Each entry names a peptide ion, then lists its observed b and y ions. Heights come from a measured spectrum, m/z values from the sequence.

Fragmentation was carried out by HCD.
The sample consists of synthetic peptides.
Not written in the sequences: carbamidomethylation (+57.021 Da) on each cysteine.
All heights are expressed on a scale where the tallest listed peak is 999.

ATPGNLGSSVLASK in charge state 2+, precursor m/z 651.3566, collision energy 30
147.113 40 y1
173.092 40 b2
234.145 50 y2
305.182 40 y3
418.266 30 y4
517.334 10 y5
565.314 999 y12^2
604.366 20 y6
615.838 30 y13^2
691.398 40 y7
748.420 270 y8
861.504 70 y9
975.547 50 y10
1032.568 100 y11
1129.621 110 y12

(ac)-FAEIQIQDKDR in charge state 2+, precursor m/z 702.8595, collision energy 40
175.119 619 y1
261.123 999 b2
290.146 100 y2
387.709 20 y6^2
390.166 430 b3
418.241 599 y3
451.738 20 y7^2
503.250 40 b4
533.268 170 y4
661.326 340 y5
774.410 480 y6
902.469 410 y7
1015.553 320 y8
1144.596 120 y9
1215.633 90 y10

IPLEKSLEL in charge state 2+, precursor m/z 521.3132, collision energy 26
132.102 40 y1
211.144 60 b2
455.766 70 b8^2
464.771 999 y8^2
589.356 20 y5
668.398 20 b6
718.398 50 y6
831.482 100 y7
910.524 30 b8
928.535 110 y8

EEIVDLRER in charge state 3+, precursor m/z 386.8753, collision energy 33
175.119 130 y1
287.177 999 y4^2
304.162 70 y2
344.690 240 y5^2
394.225 460 y6^2
450.767 360 y7^2
515.288 40 y8^2
688.374 40 y5

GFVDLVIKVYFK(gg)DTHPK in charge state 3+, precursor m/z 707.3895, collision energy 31
147.113 130 y1
205.097 490 b2
244.166 260 y2
304.166 120 b3
419.193 110 b4
482.272 140 y4
493.756 60 y7^2
532.277 80 b5
575.288 50 y8^2
597.299 80 y5
624.822 50 y9^2
631.345 80 b6
688.870 250 y10^2
745.412 480 y11^2
794.946 420 y12^2
839.437 110 y6
851.488 430 y13^2
909.001 999 y14^2
939.001 30 b15^2
958.536 460 y15^2
971.592 60 b9
986.505 130 y7
987.528 60 b16^2
1149.569 210 y8
1248.637 160 y9
1376.732 50 y10

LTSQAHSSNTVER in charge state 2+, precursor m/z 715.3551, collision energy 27
175.119 147 y1
215.139 118 b2
304.162 59 y2
403.230 44 y3
430.230 73 b4
465.225 162 y8^2
500.744 88 y9^2
501.267 132 b5
504.278 44 y4
564.773 147 y10^2
608.289 999 y11^2
618.321 59 y5
638.326 338 b6
658.813 397 y12^2
705.353 250 y6
725.358 132 b7
792.385 632 y7
812.390 29 b8
926.433 29 b9
929.444 793 y8
1000.481 367 y9
1027.480 29 b10
1126.549 44 b11
1128.539 44 y10
1215.571 132 y11
1255.591 88 b12

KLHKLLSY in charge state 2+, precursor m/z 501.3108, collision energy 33
182.081 999 y1
242.186 226 b2
269.113 999 y2
367.258 306 b6^2
379.245 586 b3
380.721 440 y6^2
382.197 67 y3
410.774 480 b7^2
437.263 160 y7^2
507.340 120 b4
620.424 280 b5
623.376 360 y5
733.508 413 b6
760.435 919 y6
820.540 120 b7
873.519 240 y7

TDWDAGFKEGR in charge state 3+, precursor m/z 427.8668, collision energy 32
175.119 120 y1
217.082 380 b2
232.140 589 y2
245.143 90 y4^2
318.677 160 y5^2
347.188 390 y6^2
361.183 569 y3
382.706 999 y7^2
440.220 699 y8^2
489.278 559 y4
533.259 340 y9^2
590.773 180 y10^2
636.346 210 y5
693.368 679 y6
764.405 659 y7
879.432 669 y8